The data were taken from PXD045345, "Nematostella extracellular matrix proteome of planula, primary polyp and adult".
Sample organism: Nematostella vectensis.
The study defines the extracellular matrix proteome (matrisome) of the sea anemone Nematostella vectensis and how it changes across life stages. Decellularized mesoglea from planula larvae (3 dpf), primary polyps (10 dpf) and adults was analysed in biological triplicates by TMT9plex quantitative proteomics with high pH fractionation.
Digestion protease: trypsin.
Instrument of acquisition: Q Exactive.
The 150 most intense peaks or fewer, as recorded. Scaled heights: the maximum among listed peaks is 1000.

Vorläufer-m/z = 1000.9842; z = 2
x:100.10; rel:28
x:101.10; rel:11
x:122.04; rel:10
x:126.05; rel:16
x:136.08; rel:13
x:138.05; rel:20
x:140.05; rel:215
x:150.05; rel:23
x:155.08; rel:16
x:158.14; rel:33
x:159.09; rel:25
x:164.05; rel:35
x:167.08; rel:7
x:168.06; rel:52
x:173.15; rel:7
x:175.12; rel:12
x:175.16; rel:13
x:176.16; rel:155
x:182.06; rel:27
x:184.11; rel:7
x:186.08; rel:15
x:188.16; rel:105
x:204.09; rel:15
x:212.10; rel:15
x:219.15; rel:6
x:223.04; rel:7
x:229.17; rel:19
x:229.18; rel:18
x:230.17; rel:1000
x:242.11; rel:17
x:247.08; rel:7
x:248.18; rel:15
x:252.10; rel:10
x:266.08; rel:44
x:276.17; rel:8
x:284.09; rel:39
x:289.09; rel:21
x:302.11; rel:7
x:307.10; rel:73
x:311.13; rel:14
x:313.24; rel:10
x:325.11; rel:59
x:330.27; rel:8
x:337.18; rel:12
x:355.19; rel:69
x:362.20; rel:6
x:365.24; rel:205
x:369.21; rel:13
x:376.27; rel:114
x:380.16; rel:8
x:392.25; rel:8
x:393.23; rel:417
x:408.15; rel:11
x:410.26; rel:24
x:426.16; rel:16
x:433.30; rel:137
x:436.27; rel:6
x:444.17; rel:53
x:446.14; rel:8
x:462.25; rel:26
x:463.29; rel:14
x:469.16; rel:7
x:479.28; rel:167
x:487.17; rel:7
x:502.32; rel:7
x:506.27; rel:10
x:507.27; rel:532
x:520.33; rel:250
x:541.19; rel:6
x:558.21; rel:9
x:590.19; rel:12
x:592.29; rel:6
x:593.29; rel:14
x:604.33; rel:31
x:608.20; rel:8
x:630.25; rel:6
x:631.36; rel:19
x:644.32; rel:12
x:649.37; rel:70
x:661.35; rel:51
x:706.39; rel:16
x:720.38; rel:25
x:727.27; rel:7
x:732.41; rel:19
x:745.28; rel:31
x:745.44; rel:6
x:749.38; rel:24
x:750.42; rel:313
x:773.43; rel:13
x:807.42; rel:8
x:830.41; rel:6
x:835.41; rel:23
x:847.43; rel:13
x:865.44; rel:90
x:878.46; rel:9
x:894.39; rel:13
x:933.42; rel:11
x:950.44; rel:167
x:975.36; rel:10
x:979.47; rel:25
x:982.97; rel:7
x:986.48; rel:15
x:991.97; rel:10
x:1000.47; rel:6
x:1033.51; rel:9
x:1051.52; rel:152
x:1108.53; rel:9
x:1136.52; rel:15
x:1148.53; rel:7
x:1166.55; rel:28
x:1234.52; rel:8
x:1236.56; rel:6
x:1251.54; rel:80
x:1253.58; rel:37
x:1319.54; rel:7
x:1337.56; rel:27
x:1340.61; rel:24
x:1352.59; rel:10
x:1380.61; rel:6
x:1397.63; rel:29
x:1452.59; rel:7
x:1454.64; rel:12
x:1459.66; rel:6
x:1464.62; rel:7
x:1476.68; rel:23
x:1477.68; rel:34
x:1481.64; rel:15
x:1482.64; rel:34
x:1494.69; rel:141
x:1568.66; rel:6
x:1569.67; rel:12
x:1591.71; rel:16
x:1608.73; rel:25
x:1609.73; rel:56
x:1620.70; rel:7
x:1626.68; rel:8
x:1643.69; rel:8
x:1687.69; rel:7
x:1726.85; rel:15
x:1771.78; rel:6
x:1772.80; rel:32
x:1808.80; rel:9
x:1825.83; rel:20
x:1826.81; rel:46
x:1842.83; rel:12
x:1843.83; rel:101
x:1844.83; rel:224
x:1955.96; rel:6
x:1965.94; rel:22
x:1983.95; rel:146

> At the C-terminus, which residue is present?
Lysine, K.

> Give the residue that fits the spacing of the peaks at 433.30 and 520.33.
The gap comes to 87.03. The residue that fits is serine (S), residue mass 87.03.

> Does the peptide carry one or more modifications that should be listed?
Yes, it has a TMT 6/10/11-plex tag on the N-terminus and a TMT 6/10/11-plex tag on K14.

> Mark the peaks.
376.27: y1 +K[+229.1629]
433.30: y2 +G
520.33: y3 +S
649.37: y4 +E
750.42: y5 +T
865.44: y6 +D
1051.52: y7 +W
1166.55: y8 +D
1253.58: y9 +S
1340.61: y10 +S
1397.63: y11 +G
1494.69: y12 +P
1608.73: y13 +N
393.23: b1 +[+229.1629]-Y
507.27: b2 +N
604.33: b3 +P
661.35: b4 +G
835.41: b6 +SS
950.44: b7 +D
1136.52: b8 +W
1251.54: b9 +D
1352.59: b10 +T
1481.64: b11 +E
1568.66: b12 +S
502.32: y3-H2O
631.36: y4-H2O
732.41: y5-H2O
847.43: y6-H2O
1033.51: y7-H2O
1148.53: y8-H2O
1236.56: y9-NH3
1380.61: y11-NH3
1476.68: y12-H2O
1591.71: y13-NH3
644.32: b4-NH3
933.42: b7-NH3
1234.52: b9-NH3
1464.62: b11-NH3
365.24: a1
479.28: a2
807.42: a6
1108.53: a8
991.97: precursor-H2O^2+
155.08: internal-PG
184.11: internal-NP-CO
212.10: internal-NP
242.11: internal-PGS
302.11: internal-DW
444.17: internal-PGSSD
630.25: internal-PGSSDW
136.08: imm Y
159.09: imm W
230.17: intact tag
1477.68: y12-H2O isotope

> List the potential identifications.
[+229.1629]-YNPGSSDWDTESGK[+229.1629], 99%

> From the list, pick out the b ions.
b1, b2, b3, b4, b6, b7, b8, b9, b10, b11 and b12.